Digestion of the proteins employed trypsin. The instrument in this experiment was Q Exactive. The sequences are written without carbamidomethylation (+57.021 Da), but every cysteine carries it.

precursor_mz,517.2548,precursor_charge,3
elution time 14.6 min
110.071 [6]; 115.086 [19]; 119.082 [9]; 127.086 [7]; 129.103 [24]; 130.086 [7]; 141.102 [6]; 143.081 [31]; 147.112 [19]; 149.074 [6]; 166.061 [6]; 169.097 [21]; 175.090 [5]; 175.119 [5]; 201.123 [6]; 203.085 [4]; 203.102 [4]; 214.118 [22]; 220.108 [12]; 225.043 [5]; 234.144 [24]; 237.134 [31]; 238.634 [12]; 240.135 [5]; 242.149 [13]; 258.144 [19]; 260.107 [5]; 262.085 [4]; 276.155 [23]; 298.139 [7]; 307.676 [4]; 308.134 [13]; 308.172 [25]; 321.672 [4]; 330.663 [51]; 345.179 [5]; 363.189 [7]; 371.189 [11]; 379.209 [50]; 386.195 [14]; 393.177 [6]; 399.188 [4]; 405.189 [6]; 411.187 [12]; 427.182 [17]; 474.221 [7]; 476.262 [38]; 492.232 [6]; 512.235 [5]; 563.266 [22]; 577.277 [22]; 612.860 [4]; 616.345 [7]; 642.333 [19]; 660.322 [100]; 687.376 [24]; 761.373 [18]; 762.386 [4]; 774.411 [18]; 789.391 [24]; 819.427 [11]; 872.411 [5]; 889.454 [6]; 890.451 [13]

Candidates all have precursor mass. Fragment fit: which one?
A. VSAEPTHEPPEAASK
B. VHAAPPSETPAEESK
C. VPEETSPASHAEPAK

B, VHAAPPSETPAEESK.

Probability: 99%
Marked peaks: 110.071 immonium H, 129.103 y1-H2O, 130.086 y1-NH3, 141.102 int. AP-CO, 147.112 y1, 169.097 int. AP, 234.144 y2, 237.134 b2, 238.634 b5++, 240.135 int. AAP, 298.139 int. PAE, 308.172 b3, 321.672 b7-H2O++, 330.663 y6++, 345.179 y3-H2O, 363.189 y3, 379.209 b4, 386.195 b8-H2O++, 399.188 int. ETPA, 411.187 int. PPSE, 427.182 int. PAEE, 474.221 y4-H2O, 476.262 b5, 492.232 y4, 512.235 int. PPSET, 563.266 y5, 577.277 y11-H2O++, 642.333 b7-H2O, 660.322 y6, 761.373 y7, 789.391 b8
Another precursor seems to contribute: AAAMANNLQK, charge 2, m/z 516.27; its peaks: 143.081 b2, 214.118 b3, 616.345 y5, 687.376 y6, 889.454 y8